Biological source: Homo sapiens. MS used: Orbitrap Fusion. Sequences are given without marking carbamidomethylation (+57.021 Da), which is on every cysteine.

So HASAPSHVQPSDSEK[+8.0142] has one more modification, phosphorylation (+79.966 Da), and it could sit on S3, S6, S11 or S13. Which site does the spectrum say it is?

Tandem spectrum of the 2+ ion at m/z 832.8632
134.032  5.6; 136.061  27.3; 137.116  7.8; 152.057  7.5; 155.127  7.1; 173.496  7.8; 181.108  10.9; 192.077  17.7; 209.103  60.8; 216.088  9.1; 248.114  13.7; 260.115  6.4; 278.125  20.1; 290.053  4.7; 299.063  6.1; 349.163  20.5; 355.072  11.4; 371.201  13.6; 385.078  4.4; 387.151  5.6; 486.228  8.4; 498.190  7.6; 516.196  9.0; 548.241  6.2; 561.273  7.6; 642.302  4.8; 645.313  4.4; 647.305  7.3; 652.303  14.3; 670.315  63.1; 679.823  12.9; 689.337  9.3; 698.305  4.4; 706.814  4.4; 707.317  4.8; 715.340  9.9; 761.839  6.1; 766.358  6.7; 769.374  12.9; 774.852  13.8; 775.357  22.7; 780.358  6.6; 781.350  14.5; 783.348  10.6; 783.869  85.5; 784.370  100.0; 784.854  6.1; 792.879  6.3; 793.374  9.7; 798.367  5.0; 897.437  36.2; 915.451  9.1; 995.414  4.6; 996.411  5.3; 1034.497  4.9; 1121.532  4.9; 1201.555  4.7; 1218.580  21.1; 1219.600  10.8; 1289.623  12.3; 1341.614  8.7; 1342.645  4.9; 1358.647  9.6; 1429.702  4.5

When tested against y10²⁺ at 561.273, y11 at 1218.580 and y12 at 1289.623, the placement at S3 holds and the placement at S6 does not. y10²⁺ at 561.273, y11 at 1218.580 and y12 at 1289.623 can be explained by S3 but not by S11. Modification at S3 explains y3 at 371.201, y11 at 1218.580 and y12 at 1289.623; modification at S13 does not. The site turns out to be S3: HAS[+79.9663]APSHVQPSDSEK[+8.0142].

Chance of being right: 99%
Peaks accounted for: 784.370 (p-H3PO4²⁺ iso1), 783.869 (p-H3PO4²⁺), 670.315 (y6), 209.103 (b2), 897.437 (y8), 1218.580 (y11), 349.163 (b4-H3PO4), 278.125 (b3-H3PO4), 781.350 (y7-NH3), 652.303 (y6-H2O), 371.201 (y3), 769.374 (b8-H3PO4), 679.823 (y13-H3PO4²⁺), 1289.623 (y12), 181.108 (a2), 1219.600 (y11 iso1), 715.340 (y14-H3PO4²⁺), 1358.647 (y13-H3PO4), 516.196 (int(PSDSE)), 486.228 (y4), 137.116 (y1-H2O), 561.273 (y10²⁺), 155.127 (y1), 780.358 (y7-H2O), 387.151 (int(PSDS)), 996.411 (b9 iso1), 798.367 (y7), 1121.532 (y10), 1034.497 (y9), 707.317 (b14-H3PO4²⁺ iso1), 1201.555 (y11-NH3), 995.414 (b9), 645.313 (y12²⁺), 706.814 (b14-H3PO4²⁺)